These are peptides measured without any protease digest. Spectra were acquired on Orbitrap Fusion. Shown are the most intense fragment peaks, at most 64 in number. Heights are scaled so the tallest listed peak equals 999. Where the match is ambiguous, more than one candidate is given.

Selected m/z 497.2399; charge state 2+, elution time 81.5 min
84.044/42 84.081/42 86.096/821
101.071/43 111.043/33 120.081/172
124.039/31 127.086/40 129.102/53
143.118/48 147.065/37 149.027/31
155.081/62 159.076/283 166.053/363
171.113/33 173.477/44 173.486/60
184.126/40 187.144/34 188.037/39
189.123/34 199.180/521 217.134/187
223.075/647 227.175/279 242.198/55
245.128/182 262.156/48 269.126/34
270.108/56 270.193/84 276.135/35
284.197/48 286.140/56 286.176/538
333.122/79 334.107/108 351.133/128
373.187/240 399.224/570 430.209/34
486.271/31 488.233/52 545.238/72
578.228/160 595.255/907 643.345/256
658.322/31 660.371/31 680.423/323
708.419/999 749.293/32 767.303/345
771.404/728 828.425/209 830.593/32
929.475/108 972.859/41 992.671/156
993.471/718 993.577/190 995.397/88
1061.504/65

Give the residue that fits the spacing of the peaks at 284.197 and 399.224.
They sit 115.027 apart, and that matches aspartate (D) (residue mass 115.027).

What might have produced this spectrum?
  LLGDPFQGM(+15.99) - 0.99

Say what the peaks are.
- Imm-Q-NH3, 84.04
- Imm-L/I, 86.10
- Imm-Q, 101.07
- Imm-F, 120.08
- int(LG-CO), 143.12
- y2-CH4SO, 159.08
- y1, 166.05
- int(LG), 171.11
- a2, 199.18
- int(PF-CO), 217.13
- y2, 223.08
- b2, 227.18
- int(PF), 245.13
- int(GDP), 270.11
- int(FQ), 276.14
- b3, 284.20
- int(LGD), 286.14
- y3-H2O, 333.12
- y3-NH3, 334.11
- y3, 351.13
- int(PFQ), 373.19
- b4, 399.22
- int(PFQG), 430.21
- precursor-H2O^2, 488.23
- y5-NH3, 578.23
- y5, 595.26
- b6, 643.35
- y7-H2O, 749.29
- y7, 767.30
- b7, 771.40
- b8, 828.43
- precursor, 993.47

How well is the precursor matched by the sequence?
The theoretical value, m/z 497.2391, yields a relative error of +1.5 ppm.

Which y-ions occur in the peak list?
y1, y2, y3, y5 and y7.